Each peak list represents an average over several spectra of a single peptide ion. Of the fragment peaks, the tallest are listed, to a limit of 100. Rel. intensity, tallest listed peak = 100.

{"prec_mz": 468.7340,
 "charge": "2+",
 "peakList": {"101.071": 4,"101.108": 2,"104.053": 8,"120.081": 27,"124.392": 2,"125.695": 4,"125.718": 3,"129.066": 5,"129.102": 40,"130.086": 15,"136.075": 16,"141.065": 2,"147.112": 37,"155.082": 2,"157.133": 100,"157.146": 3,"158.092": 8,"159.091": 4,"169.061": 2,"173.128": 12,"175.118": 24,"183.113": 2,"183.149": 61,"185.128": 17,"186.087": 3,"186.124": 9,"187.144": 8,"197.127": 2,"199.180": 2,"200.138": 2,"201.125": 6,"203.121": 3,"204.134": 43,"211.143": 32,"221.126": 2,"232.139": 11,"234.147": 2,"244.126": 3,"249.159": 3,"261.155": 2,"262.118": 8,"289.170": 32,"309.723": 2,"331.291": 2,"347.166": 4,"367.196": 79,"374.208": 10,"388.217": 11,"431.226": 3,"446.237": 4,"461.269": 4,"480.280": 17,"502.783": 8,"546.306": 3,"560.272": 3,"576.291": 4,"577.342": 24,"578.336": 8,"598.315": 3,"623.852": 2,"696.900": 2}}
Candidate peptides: {"ALPC(+57.02)QYGK": "99%"}
PTMs: carbamidomethylation on C4
Chemical formula: C41H65N11O12S
Interpreted peaks: 101.071 = imm. Q; 101.108 = imm. K; 129.102 = y1-H2O; 130.086 = y1-NH3; 136.075 = imm. Y; 147.112 = y1; 157.133 = a2; 183.149 = LP-CO internal; 185.128 = b2; 186.124 = y2-H2O; 204.134 = y2; 211.143 = LP internal; 367.196 = y3

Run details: Sampled organism(s): Escherichia coli. The peptide ions were fragmented by HCD.